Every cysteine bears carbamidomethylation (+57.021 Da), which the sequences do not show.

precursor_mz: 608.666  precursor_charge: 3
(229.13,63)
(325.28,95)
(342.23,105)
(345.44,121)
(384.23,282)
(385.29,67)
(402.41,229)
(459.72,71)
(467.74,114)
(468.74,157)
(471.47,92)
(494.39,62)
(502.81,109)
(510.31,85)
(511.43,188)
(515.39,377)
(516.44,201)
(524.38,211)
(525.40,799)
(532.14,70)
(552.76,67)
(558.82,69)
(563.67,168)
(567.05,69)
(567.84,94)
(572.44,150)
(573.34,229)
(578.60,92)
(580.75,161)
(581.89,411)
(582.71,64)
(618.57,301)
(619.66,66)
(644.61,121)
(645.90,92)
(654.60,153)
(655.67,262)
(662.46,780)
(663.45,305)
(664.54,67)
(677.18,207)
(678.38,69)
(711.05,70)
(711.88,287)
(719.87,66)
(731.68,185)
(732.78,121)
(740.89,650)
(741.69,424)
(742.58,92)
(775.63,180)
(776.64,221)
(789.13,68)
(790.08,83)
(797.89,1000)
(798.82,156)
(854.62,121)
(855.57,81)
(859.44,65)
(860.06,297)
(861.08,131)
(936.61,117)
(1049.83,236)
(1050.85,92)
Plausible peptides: no peptide assigned

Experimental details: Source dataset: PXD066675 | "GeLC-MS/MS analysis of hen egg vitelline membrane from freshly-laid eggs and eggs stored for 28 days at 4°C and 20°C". Taxonomy: Gallus gallus. Sample conditions: strain: Lohmann Tradition laying hens; material: egg vitelline membrane; time: 28 days storage; treatment: storage at 4 °C. Proteins were proteolysed with trypsin. Mass spectrometer: LTQ Orbitrap Velos. Expect fragment mass errors of up to 0.5 m/z.